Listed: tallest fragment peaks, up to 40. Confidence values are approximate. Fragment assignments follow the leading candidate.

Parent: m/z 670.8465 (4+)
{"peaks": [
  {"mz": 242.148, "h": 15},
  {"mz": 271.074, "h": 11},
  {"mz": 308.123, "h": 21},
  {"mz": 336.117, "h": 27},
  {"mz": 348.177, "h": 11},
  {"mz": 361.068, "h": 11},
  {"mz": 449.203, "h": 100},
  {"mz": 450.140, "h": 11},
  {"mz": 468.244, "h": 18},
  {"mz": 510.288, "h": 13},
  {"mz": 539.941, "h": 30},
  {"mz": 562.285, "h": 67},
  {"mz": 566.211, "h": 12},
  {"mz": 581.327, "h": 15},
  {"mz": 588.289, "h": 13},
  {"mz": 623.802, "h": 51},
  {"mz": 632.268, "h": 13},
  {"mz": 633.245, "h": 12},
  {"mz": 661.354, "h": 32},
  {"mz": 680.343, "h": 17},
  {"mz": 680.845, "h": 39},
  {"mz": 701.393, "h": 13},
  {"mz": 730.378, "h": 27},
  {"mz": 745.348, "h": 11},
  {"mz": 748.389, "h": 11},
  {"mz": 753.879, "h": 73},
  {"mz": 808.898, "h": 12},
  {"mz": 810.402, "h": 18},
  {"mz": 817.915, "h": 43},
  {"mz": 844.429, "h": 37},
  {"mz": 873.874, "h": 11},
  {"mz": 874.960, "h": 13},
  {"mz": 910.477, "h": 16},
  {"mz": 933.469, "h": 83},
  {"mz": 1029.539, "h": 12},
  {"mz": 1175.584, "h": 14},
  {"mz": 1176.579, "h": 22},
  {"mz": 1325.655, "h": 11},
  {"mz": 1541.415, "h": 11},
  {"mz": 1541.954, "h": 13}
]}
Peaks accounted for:
y9²⁺: 588.289
y10²⁺: 623.802
y11²⁺: 680.343
y12²⁺: 753.879
y13²⁺: 817.915
b2: 336.117
b3: 449.203
b4: 562.285
b5: 661.354
b6: 748.389
b8: 933.469
y13-H2O²⁺: 808.898
b6-H2O: 730.378
b7-H2O: 844.429
b9-NH3: 1029.539
a2: 308.123
internal-IQ: 242.148
Assignment: (+57.02)-YDLLVSNAIQFLASVC(+57.02)ERPHYK [moderate, 75%]

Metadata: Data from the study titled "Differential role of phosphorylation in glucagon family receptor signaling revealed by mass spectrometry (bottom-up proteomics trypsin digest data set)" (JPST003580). Sample organism: Homo sapiens. Sample conditions: strain: FreeStyle 293-F; material: cells; treatment: vehicle (DMSO); time: 10 min. Enzyme: trypsin.